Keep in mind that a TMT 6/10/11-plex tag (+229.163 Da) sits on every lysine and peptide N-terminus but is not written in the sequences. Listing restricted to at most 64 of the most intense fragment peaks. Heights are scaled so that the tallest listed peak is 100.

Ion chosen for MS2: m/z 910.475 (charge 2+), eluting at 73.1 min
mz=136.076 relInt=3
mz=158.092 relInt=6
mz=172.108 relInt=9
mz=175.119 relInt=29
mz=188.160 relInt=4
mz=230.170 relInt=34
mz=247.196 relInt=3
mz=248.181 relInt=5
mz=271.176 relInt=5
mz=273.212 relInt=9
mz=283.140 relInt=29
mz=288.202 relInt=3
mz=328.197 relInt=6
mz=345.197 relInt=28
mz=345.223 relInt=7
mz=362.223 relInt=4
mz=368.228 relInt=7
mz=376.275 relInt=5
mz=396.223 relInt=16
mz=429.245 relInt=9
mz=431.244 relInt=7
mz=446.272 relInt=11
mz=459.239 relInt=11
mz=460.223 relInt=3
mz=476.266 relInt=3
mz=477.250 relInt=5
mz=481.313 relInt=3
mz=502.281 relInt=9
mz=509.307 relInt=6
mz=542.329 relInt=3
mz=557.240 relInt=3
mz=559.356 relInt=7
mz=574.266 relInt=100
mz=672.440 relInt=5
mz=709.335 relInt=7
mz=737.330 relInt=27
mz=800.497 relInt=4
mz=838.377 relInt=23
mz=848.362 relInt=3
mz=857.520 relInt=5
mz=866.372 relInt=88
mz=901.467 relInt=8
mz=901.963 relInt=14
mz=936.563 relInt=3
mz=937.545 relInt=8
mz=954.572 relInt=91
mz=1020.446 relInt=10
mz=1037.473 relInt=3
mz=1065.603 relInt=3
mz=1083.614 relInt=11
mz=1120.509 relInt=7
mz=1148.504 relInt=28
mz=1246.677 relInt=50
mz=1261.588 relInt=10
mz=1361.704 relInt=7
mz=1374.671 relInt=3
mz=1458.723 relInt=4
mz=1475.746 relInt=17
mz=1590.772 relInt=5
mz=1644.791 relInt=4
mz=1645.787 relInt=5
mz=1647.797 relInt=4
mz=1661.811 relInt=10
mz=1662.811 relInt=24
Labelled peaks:
* 136.08 = imm Y
* 158.09 = y1-NH3
* 175.12 = y1
* 230.17 = cleaved tag
* 271.18 = y2-NH3
* 283.14 = internal-PGQ
* 288.20 = y2
* 328.20 = y3-NH3
* 345.20 = b1
* 345.22 = y3
* 396.22 = internal-PGQI
* 429.25 = y4-NH3
* 431.24 = a2
* 446.27 = y4
* 459.24 = b2
* 509.31 = internal-PGQII
* 542.33 = y5-NH3
* 557.24 = b3-NH3
* 559.36 = y5
* 574.27 = b3
* 672.44 = y6
* 709.34 = a4
* 737.33 = b4
* 800.50 = y7
* 838.38 = a5
* 848.36 = b5-H2O
* 857.52 = y8
* 866.37 = b5
* 901.47 = parent-H2O++
* 901.96 = parent-NH3++
* 936.56 = y9-H2O
* 937.55 = y9-NH3
* 954.57 = y9
* 1020.45 = b7
* 1065.60 = y10-H2O
* 1083.61 = y10
* 1120.51 = a8
* 1148.50 = b8
* 1246.68 = y11
* 1261.59 = b9
* 1361.70 = y12
* 1374.67 = b10
Leading candidate: DNDYEPGQIITGLR, probability 0.99
PTMs: only the fixed ones
Elemental formula: C76[13C]4H127N20[15N]O27
Bond coverage: 13 of 13
Source protein: Probable cytochrome P450 28a5 (Cyp28a5, Q9V419)
Protein positions: 482-495

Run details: Sample from Drosophila melanogaster. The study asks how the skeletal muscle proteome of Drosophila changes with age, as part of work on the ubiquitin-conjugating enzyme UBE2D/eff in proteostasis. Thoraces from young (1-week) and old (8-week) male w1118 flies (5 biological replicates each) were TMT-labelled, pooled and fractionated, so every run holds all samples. Recorded for this sample: run type: fraction series; strain: w1118; material: thorax (skeletal muscle), male; mixed conditions: age 1 week and 8 weeks; fraction: 7. Proteins were cut into peptides with trypsin. The spectra come from Orbitrap Fusion, and fragmentation was by HCD.